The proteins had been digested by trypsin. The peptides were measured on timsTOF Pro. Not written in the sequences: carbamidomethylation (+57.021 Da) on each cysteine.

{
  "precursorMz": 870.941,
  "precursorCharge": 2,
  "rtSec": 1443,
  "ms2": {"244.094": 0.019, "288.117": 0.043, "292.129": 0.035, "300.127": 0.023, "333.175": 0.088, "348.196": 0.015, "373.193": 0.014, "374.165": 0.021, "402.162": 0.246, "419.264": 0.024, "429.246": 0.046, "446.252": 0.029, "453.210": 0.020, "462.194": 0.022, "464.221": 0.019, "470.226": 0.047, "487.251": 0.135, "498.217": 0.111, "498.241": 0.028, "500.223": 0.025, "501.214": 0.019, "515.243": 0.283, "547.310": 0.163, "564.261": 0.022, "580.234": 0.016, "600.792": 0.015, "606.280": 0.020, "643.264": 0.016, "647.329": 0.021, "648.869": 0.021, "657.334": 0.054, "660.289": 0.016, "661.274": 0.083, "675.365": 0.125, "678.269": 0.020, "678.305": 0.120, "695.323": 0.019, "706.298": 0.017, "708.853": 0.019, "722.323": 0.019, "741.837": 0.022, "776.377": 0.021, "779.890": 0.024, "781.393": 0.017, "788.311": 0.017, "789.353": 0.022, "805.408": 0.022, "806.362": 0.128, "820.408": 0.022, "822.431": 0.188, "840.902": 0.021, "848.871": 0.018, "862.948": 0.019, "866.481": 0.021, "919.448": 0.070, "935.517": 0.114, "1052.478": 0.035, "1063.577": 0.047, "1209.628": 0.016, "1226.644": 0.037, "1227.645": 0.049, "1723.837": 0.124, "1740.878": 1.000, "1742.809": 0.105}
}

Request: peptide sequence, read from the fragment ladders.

Neutral precursor mass: 1739.867 Da, from m/z 870.941 at charge 2+.

With water plus a proton (19.018) as the starting point, the y ladder from the C-terminus reads:
y? 333.175: +314.157 = possibly K + W, or Q + W (order not shown)
y? 446.252: +113.077 = L/I
y? 547.310: +101.058 = T
y? 675.365: +128.055 = Q
y? 822.431: +147.066 = F
y? 935.517: +113.086 = L/I
y? 1063.577: +128.060 = Q
y? 1226.644: +163.067 = Y
From: last y ion; to: whole peptide (MH+); difference: 514.23 = a gap, not read here

b series | from N-terminus | start H+ (1.007):
b? 288.117: +287.110 = possibly T + W (order not shown)
b? 402.162: +114.045 = N
b? 515.243: +113.081 = L/I
b? 678.305: +163.062 = Y
b? 806.362: +128.057 = Q
b? 919.448: +113.086 = L/I

Combined: [287.110]NLYQLFQTL[314.157]. These steps give only the mass of each gap. Each L may be isoleucine.

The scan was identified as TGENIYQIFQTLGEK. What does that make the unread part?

287.110 Da is TGE, whose residues add up to 287.112.
314.157 Da is GEK, whose residues add up to 314.159.
Calculated mass 1739.873 Da; observed 1739.867 Da.

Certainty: 0.99
Peaks accounted for:
333.175: y3
446.252: y4
547.310: y5
675.365: y6
822.431: y7
935.517: y8
1063.577: y9
1226.644: y10
820.408: y14²⁺
288.117: b3
402.162: b4
515.243: b5
678.305: b6
806.362: b7
919.448: b8
805.408: y7-NH3
498.217: b5-NH3
660.289: b6-H2O
661.274: b6-NH3
374.165: a4
487.251: a5
1740.878: precursor
292.129: internal YQ
1227.645: y10+i